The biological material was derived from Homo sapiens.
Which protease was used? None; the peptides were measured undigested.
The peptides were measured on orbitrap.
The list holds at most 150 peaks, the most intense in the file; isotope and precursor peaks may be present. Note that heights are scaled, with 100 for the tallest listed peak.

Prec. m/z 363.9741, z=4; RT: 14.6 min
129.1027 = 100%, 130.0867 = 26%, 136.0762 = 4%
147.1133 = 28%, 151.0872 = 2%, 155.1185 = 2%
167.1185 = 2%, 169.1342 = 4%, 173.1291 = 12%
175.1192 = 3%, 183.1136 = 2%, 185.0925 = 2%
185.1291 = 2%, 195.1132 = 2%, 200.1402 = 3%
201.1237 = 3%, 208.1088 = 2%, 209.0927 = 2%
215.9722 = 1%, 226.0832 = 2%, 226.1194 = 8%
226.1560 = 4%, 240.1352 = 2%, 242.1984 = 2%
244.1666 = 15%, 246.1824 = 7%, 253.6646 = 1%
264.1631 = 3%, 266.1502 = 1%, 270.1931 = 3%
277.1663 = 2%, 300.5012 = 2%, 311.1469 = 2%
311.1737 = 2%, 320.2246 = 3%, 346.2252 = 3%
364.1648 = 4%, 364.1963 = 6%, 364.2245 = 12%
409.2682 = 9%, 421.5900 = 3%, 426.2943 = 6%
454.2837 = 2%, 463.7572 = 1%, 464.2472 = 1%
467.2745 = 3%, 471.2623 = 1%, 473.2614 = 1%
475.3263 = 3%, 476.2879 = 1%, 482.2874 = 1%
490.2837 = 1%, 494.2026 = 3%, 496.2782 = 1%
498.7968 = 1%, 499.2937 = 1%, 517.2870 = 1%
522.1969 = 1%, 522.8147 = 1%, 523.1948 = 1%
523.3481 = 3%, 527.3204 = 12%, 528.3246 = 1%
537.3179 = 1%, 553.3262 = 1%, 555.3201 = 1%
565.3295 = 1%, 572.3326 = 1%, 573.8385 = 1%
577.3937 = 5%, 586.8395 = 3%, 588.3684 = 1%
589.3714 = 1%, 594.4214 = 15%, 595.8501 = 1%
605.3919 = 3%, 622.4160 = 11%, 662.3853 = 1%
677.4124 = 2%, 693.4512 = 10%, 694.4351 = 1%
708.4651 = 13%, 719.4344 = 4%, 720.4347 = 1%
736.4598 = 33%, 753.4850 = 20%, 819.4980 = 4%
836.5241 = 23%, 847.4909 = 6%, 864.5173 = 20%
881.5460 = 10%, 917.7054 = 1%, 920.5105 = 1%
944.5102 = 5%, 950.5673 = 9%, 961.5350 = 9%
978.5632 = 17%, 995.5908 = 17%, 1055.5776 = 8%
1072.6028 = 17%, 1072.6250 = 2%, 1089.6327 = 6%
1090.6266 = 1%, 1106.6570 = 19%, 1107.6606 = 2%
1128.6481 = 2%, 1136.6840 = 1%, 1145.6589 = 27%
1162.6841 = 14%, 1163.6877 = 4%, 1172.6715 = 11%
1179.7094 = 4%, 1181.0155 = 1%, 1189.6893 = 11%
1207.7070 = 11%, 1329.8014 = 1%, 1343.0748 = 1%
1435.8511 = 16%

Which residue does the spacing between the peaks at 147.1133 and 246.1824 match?
The residue mass of valine (V) is 99.0684, which matches the gap of 99.0691.

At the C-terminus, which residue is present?
Lysine, written K.

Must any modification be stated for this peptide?
No modification to report.

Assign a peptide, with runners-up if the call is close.
1. RLRPVNQNKTVK (prob. 0.99)

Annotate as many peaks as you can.
129.1027 y1-H2O
130.0867 y1-NH3
147.1133 y1
175.1192 b4 3+
242.1984 a2
246.1824 y2
253.6646 b4-NH3 2+
270.1931 b2
311.1737 int(PVN)
409.2682 b3-NH3
426.2943 b3
467.2745 int(RPVN)
475.3263 y4
523.3481 b4
594.4214 a5
605.3919 b5-NH3
622.4160 b5
708.4651 a6
719.4344 b6-NH3
720.4347 b6-NH3 isotope
736.4598 b6
836.5241 a7
847.4909 b7-NH3
864.5173 b7
950.5673 a8
961.5350 b8-NH3
978.5632 b8
1089.6327 b9-NH3
1090.6266 b9-NH3 isotope
1106.6570 b9
1107.6606 b9 isotope
1179.7094 a10
1189.6893 b10-H2O
1207.7070 b10

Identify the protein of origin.
RNA-binding protein FXR1 (FXR1, P51114), residues 111 to 122.

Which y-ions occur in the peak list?
y1, y2 and y4.